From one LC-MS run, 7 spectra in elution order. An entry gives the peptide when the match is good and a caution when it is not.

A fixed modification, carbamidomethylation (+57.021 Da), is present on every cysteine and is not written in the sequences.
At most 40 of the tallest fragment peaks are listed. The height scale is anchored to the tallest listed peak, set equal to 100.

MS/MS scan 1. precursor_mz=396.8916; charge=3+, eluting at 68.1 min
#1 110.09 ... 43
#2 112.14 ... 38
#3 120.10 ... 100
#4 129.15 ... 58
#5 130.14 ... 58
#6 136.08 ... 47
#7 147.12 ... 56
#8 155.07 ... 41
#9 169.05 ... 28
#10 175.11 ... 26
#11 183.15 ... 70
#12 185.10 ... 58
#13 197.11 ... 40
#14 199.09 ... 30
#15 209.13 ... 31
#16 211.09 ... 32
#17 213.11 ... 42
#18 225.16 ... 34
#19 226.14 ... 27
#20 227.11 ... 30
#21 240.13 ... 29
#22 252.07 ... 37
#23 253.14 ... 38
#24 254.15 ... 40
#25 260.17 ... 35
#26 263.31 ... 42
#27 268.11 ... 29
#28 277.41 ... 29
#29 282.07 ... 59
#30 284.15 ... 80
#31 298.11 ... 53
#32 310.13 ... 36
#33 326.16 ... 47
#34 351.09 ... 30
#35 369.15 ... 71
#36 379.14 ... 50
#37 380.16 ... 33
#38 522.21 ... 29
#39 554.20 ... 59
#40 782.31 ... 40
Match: [Delta:H(2)C(2)]-LREELDFLK
P(correct): 0.70
Could also be: none of these (0.30)
Identified fragments:
#1 110.09 ... 43 unknown
#2 112.14 ... 38 a1
#3 120.10 ... 100 imm(F)
#4 129.15 ... 58 unknown
#5 130.14 ... 58 unknown
#6 136.08 ... 47 unknown
#7 147.12 ... 56 y1
#8 155.07 ... 41 unknown
#9 169.05 ... 28 unknown
#10 175.11 ... 26 unknown
#11 183.15 ... 70 unknown
#12 185.10 ... 58 unknown
#13 197.11 ... 40 unknown
#14 199.09 ... 30 unknown
#15 209.13 ... 31 unknown
#16 211.09 ... 32 unknown
#17 213.11 ... 42 b3 2+
#18 225.16 ... 34 unknown
#19 226.14 ... 27 unknown
#20 227.11 ... 30 unknown
#21 240.13 ... 29 unknown
#22 252.07 ... 37 unknown
#23 253.14 ... 38 unknown
#24 254.15 ... 40 unknown
#25 260.17 ... 35 y2
#26 263.31 ... 42 unknown
#27 268.11 ... 29 a2
#28 277.41 ... 29 b4 2+
#29 282.07 ... 59 unknown
#30 284.15 ... 80 unknown
#31 298.11 ... 53 unknown
#32 310.13 ... 36 unknown
#33 326.16 ... 47 unknown
#34 351.09 ... 30 unknown
#35 369.15 ... 71 unknown
#36 379.14 ... 50 unknown
#37 380.16 ... 33 unknown
#38 522.21 ... 29 y4
#39 554.20 ... 59 b4
#40 782.31 ... 40 b6

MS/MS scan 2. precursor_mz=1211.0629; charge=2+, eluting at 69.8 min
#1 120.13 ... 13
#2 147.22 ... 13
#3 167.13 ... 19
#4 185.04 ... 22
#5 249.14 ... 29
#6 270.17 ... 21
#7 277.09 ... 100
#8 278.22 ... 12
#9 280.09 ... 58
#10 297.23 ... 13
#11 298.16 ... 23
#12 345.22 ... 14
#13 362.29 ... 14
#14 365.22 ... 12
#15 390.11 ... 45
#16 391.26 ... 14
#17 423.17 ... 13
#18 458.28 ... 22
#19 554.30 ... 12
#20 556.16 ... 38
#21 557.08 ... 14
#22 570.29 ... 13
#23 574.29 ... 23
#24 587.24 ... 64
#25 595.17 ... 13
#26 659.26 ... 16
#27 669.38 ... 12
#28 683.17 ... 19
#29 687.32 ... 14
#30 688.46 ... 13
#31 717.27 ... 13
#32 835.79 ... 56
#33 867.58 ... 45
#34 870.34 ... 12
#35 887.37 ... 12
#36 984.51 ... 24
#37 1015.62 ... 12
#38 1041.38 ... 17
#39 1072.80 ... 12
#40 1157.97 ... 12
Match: FELPSIPENCGHNAHM[Oxidation]FYIK isolated at M+1
P(correct): 0.90
Identified fragments:
#1 120.13 ... 13 unknown
#2 147.22 ... 13 y1
#3 167.13 ... 19 unknown
#4 185.04 ... 22 unknown
#5 249.14 ... 29 a2
#6 270.17 ... 21 unknown
#7 277.09 ... 100 b2
#8 278.22 ... 12 unknown
#9 280.09 ... 58 unknown
#10 297.23 ... 13 unknown
#11 298.16 ... 23 unknown
#12 345.22 ... 14 unknown
#13 362.29 ... 14 a3
#14 365.22 ... 12 unknown
#15 390.11 ... 45 b3
#16 391.26 ... 14 b3 M+1
#17 423.17 ... 13 y3
#18 458.28 ... 22 unknown
#19 554.30 ... 12 unknown
#20 556.16 ... 38 b5-H2O
#21 557.08 ... 14 b5-H2O M+1
#22 570.29 ... 13 y4
#23 574.29 ... 23 b5
#24 587.24 ... 64 unknown
#25 595.17 ... 13 unknown
#26 659.26 ... 16 a6
#27 669.38 ... 12 b6-H2O
#28 683.17 ... 19 unknown
#29 687.32 ... 14 b6
#30 688.46 ... 13 unknown
#31 717.27 ... 13 y5
#32 835.79 ... 56 unknown
#33 867.58 ... 45 y14 2+
#34 870.34 ... 12 unknown
#35 887.37 ... 12 unknown
#36 984.51 ... 24 unknown
#37 1015.62 ... 12 unknown
#38 1041.38 ... 17 unknown
#39 1072.80 ... 12 unknown
#40 1157.97 ... 12 unknown

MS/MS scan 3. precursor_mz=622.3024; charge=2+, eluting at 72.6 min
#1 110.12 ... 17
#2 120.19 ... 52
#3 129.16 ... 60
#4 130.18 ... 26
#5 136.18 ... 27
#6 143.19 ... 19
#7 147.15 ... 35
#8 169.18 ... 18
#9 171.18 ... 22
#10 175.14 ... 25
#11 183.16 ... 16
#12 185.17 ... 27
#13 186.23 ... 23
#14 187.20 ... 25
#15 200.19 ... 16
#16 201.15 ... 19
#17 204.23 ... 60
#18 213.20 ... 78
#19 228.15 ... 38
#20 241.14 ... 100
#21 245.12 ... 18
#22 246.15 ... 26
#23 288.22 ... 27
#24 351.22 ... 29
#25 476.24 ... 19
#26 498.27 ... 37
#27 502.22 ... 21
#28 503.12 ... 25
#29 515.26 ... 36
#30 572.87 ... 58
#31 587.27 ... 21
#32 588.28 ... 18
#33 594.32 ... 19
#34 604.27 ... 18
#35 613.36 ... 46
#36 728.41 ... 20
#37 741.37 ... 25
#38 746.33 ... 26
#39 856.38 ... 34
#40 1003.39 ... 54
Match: [Delta:H(2)C(2)]-VDFDKDFFGK
P(correct): 0.75
Could also be: none of these (0.25)
Identified fragments:
#1 110.12 ... 17 unknown
#2 120.19 ... 52 imm(F)
#3 129.16 ... 60 y1-H2O
#4 130.18 ... 26 unknown
#5 136.18 ... 27 unknown
#6 143.19 ... 19 unknown
#7 147.15 ... 35 y1
#8 169.18 ... 18 unknown
#9 171.18 ... 22 unknown
#10 175.14 ... 25 unknown
#11 183.16 ... 16 unknown
#12 185.17 ... 27 unknown
#13 186.23 ... 23 unknown
#14 187.20 ... 25 y2-NH3
#15 200.19 ... 16 unknown
#16 201.15 ... 19 unknown
#17 204.23 ... 60 y2
#18 213.20 ... 78 a2
#19 228.15 ... 38 unknown
#20 241.14 ... 100 b2
#21 245.12 ... 18 unknown
#22 246.15 ... 26 unknown
#23 288.22 ... 27 unknown
#24 351.22 ... 29 y3
#25 476.24 ... 19 unknown
#26 498.27 ... 37 y4
#27 502.22 ... 21 y8 2+
#28 503.12 ... 25 b4
#29 515.26 ... 36 unknown
#30 572.87 ... 58 unknown
#31 587.27 ... 21 unknown
#32 588.28 ... 18 unknown
#33 594.32 ... 19 unknown
#34 604.27 ... 18 unknown
#35 613.36 ... 46 unknown
#36 728.41 ... 20 b6-H2O
#37 741.37 ... 25 y6
#38 746.33 ... 26 b6
#39 856.38 ... 34 y7
#40 1003.39 ... 54 y8

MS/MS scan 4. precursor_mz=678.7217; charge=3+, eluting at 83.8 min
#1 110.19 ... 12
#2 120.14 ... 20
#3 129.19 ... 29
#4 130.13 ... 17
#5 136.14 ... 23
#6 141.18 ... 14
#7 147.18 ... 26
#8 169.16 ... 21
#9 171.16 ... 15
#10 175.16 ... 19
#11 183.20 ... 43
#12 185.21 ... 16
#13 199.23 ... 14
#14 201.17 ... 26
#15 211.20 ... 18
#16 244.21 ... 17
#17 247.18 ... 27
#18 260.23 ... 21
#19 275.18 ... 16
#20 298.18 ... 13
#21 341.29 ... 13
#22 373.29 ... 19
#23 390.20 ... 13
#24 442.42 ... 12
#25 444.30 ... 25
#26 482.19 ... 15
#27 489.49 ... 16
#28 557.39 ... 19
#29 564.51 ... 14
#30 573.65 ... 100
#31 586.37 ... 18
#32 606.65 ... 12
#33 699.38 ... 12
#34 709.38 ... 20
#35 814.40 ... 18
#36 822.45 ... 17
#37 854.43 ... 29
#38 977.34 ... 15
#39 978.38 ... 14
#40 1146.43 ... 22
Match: [Delta:H(2)C(2)]-LKDGVGLLPTSLDIVENPK
P(correct): 0.35
Could also be: none of these (0.65)
Identified fragments:
#1 110.19 ... 12 unknown
#2 120.14 ... 20 unknown
#3 129.19 ... 29 y1-H2O
#4 130.13 ... 17 unknown
#5 136.14 ... 23 unknown
#6 141.18 ... 14 unknown
#7 147.18 ... 26 y1
#8 169.16 ... 21 unknown
#9 171.16 ... 15 unknown
#10 175.16 ... 19 unknown
#11 183.20 ... 43 b3-H2O 2+
#12 185.21 ... 16 unknown
#13 199.23 ... 14 unknown
#14 201.17 ... 26 unknown
#15 211.20 ... 18 unknown
#16 244.21 ... 17 y2
#17 247.18 ... 27 unknown
#18 260.23 ... 21 unknown
#19 275.18 ... 16 unknown
#20 298.18 ... 13 unknown
#21 341.29 ... 13 unknown
#22 373.29 ... 19 unknown
#23 390.20 ... 13 unknown
#24 442.42 ... 12 unknown
#25 444.30 ... 25 unknown
#26 482.19 ... 15 unknown
#27 489.49 ... 16 unknown
#28 557.39 ... 19 unknown
#29 564.51 ... 14 unknown
#30 573.65 ... 100 unknown
#31 586.37 ... 18 y5
#32 606.65 ... 12 unknown
#33 699.38 ... 12 y6
#34 709.38 ... 20 b7
#35 814.40 ... 18 y7
#36 822.45 ... 17 b8
#37 854.43 ... 29 unknown
#38 977.34 ... 15 unknown
#39 978.38 ... 14 unknown
#40 1146.43 ... 22 unknown

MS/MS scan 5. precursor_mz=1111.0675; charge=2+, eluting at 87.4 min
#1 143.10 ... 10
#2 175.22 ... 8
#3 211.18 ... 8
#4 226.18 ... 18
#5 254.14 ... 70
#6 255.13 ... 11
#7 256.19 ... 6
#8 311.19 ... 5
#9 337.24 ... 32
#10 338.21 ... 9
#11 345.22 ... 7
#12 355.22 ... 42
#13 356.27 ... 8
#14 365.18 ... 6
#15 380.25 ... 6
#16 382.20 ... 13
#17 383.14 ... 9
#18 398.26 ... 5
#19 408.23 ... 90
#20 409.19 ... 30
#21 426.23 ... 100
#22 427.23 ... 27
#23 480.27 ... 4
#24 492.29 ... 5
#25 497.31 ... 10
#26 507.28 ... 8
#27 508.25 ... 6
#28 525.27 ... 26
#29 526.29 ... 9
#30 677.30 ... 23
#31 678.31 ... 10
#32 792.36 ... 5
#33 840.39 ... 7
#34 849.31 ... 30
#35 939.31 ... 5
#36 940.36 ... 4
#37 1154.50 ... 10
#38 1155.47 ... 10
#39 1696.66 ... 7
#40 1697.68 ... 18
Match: [Delta:H(2)C(2)]-VQTAVPGTSTVSQFDNAFGIR
P(correct): 0.90
Identified fragments:
#1 143.10 ... 10 unknown
#2 175.22 ... 8 y1
#3 211.18 ... 8 unknown
#4 226.18 ... 18 a2
#5 254.14 ... 70 b2
#6 255.13 ... 11 unknown
#7 256.19 ... 6 unknown
#8 311.19 ... 5 unknown
#9 337.24 ... 32 b3-H2O
#10 338.21 ... 9 unknown
#11 345.22 ... 7 y3
#12 355.22 ... 42 b3
#13 356.27 ... 8 b3 M+1
#14 365.18 ... 6 unknown
#15 380.25 ... 6 unknown
#16 382.20 ... 13 unknown
#17 383.14 ... 9 unknown
#18 398.26 ... 5 a4
#19 408.23 ... 90 b4-H2O
#20 409.19 ... 30 unknown
#21 426.23 ... 100 b4
#22 427.23 ... 27 b4 M+1
#23 480.27 ... 4 unknown
#24 492.29 ... 5 y4
#25 497.31 ... 10 a5
#26 507.28 ... 8 b5-H2O
#27 508.25 ... 6 unknown
#28 525.27 ... 26 b5
#29 526.29 ... 9 b5 M+1
#30 677.30 ... 23 y6
#31 678.31 ... 10 y6 M+1
#32 792.36 ... 5 y7
#33 840.39 ... 7 unknown
#34 849.31 ... 30 y16 2+ or b9-H2O
#35 939.31 ... 5 y8
#36 940.36 ... 4 unknown
#37 1154.50 ... 10 y10
#38 1155.47 ... 10 unknown
#39 1696.66 ... 7 unknown
#40 1697.68 ... 18 unknown

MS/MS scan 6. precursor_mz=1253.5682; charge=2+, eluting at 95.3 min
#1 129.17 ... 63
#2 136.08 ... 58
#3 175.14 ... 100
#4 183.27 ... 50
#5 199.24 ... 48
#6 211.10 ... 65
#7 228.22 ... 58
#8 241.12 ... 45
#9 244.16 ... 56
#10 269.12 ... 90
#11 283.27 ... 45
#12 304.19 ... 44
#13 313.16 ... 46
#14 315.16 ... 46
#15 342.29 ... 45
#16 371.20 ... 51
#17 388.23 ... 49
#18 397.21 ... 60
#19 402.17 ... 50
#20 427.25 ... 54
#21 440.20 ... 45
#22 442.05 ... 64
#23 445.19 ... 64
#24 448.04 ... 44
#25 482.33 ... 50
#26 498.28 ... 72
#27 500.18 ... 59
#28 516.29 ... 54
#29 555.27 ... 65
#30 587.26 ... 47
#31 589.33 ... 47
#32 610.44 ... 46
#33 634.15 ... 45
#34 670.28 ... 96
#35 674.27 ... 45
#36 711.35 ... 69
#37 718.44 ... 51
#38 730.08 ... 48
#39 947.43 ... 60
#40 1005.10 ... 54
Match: [Delta:H(2)C(2)]-ELAGWM[Oxidation]CDVLDNINDEATIER
P(correct): 0.40
Could also be: none of these (0.60)
Identified fragments:
#1 129.17 ... 63 unknown
#2 136.08 ... 58 unknown
#3 175.14 ... 100 y1
#4 183.27 ... 50 unknown
#5 199.24 ... 48 unknown
#6 211.10 ... 65 unknown
#7 228.22 ... 58 unknown
#8 241.12 ... 45 a2
#9 244.16 ... 56 unknown
#10 269.12 ... 90 b2
#11 283.27 ... 45 unknown
#12 304.19 ... 44 y2
#13 313.16 ... 46 unknown
#14 315.16 ... 46 unknown
#15 342.29 ... 45 unknown
#16 371.20 ... 51 unknown
#17 388.23 ... 49 unknown
#18 397.21 ... 60 b4
#19 402.17 ... 50 unknown
#20 427.25 ... 54 unknown
#21 440.20 ... 45 unknown
#22 442.05 ... 64 unknown
#23 445.19 ... 64 unknown
#24 448.04 ... 44 unknown
#25 482.33 ... 50 unknown
#26 498.28 ... 72 unknown
#27 500.18 ... 59 unknown
#28 516.29 ... 54 unknown
#29 555.27 ... 65 unknown
#30 587.26 ... 47 unknown
#31 589.33 ... 47 y5
#32 610.44 ... 46 unknown
#33 634.15 ... 45 unknown
#34 670.28 ... 96 unknown
#35 674.27 ... 45 unknown
#36 711.35 ... 69 unknown
#37 718.44 ... 51 y6
#38 730.08 ... 48 unknown
#39 947.43 ... 60 y8
#40 1005.10 ... 54 unknown

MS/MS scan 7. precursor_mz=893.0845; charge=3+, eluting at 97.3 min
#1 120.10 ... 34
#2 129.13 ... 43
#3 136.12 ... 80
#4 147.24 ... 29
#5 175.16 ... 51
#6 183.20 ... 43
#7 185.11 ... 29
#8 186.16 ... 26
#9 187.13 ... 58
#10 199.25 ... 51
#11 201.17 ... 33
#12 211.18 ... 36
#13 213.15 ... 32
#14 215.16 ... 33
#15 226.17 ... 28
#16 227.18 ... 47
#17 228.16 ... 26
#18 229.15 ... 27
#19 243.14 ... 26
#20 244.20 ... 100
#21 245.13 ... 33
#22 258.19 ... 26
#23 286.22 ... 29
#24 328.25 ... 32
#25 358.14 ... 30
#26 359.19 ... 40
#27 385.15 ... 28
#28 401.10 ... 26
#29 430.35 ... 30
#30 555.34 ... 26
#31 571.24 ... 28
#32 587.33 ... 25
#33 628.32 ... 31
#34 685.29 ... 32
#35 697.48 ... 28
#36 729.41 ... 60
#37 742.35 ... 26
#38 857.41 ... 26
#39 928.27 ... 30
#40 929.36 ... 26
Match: IIMQTLDELGYDVADAADNGPDDPK isolated at M+1
P(correct): 0.90
Identified fragments:
#1 120.10 ... 34 unknown
#2 129.13 ... 43 y1-H2O
#3 136.12 ... 80 imm(Y)
#4 147.24 ... 29 y1
#5 175.16 ... 51 unknown
#6 183.20 ... 43 unknown
#7 185.11 ... 29 unknown
#8 186.16 ... 26 unknown
#9 187.13 ... 58 unknown
#10 199.25 ... 51 a2
#11 201.17 ... 33 unknown
#12 211.18 ... 36 unknown
#13 213.15 ... 32 unknown
#14 215.16 ... 33 unknown
#15 226.17 ... 28 y2-H2O
#16 227.18 ... 47 b2
#17 228.16 ... 26 unknown
#18 229.15 ... 27 unknown
#19 243.14 ... 26 unknown
#20 244.20 ... 100 y2
#21 245.13 ... 33 unknown
#22 258.19 ... 26 unknown
#23 286.22 ... 29 y5 2+
#24 328.25 ... 32 unknown
#25 358.14 ... 30 b3
#26 359.19 ... 40 y3
#27 385.15 ... 28 unknown
#28 401.10 ... 26 unknown
#29 430.35 ... 30 unknown
#30 555.34 ... 26 unknown
#31 571.24 ... 28 y5
#32 587.33 ... 25 b5
#33 628.32 ... 31 y6
#34 685.29 ... 32 unknown
#35 697.48 ... 28 unknown
#36 729.41 ... 60 unknown
#37 742.35 ... 26 y7
#38 857.41 ... 26 y8
#39 928.27 ... 30 y9
#40 929.36 ... 26 unknown

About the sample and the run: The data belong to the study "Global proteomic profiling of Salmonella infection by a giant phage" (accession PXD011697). Organism: Salmonella phage SPN3US. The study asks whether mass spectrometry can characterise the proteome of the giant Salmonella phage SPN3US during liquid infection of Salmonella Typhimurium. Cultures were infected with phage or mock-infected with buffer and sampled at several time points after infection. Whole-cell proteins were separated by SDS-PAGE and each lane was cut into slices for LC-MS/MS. Sample conditions: material: cells; medium: M9CA medium with glucose. Digest: trypsin. Data were collected on Orbitrap Fusion Lumos. Fragments were measured at unit resolution, so match them within 0.5 m/z.